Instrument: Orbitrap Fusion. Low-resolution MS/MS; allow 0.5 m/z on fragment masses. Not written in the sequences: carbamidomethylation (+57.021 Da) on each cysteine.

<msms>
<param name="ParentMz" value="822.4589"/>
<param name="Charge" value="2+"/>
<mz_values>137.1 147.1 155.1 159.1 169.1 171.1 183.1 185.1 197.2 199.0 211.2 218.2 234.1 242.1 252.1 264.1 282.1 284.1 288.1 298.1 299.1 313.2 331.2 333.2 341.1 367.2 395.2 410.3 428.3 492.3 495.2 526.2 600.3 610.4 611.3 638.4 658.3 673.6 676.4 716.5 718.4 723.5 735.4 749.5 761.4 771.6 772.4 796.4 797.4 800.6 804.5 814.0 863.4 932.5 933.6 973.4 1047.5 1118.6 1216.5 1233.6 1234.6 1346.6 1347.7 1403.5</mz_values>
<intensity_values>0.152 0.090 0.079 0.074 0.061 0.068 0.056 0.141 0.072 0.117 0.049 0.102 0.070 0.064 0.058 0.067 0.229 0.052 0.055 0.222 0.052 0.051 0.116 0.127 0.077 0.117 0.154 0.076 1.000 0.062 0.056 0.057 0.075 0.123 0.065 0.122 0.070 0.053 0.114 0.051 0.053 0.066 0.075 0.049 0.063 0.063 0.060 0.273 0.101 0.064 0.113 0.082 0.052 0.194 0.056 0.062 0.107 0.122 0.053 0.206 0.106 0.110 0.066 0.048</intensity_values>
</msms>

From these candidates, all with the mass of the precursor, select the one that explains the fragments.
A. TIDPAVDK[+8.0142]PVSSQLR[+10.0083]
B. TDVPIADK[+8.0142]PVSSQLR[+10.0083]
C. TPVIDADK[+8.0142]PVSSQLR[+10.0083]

Option: C; peptide: TPVIDADK[+8.0142]PVSSQLR[+10.0083]. Matched fragment ions of the b and y series: 10 for A, 11 for B and 14 for C.

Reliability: 99%
Peak labels: {"185.1": "y1 +R[+10.0083]", "600.3": "y5", "796.4": "y7 +PV", "932.5": "y8 +K[+8.0142]", "1047.5": "y9 +D", "1118.6": "y10 +A", "1233.6": "y11 +D", "723.5": "y13++ +VI", "199.0": "b2 +TP", "526.2": "b5 +VID", "495.2": "y4-H2O", "171.1": "a2", "298.1": "b3 or y2", "1346.6": "b13 or y12", "797.4": "y7 isotope", "933.6": "y8 isotope", "1234.6": "y11 isotope"}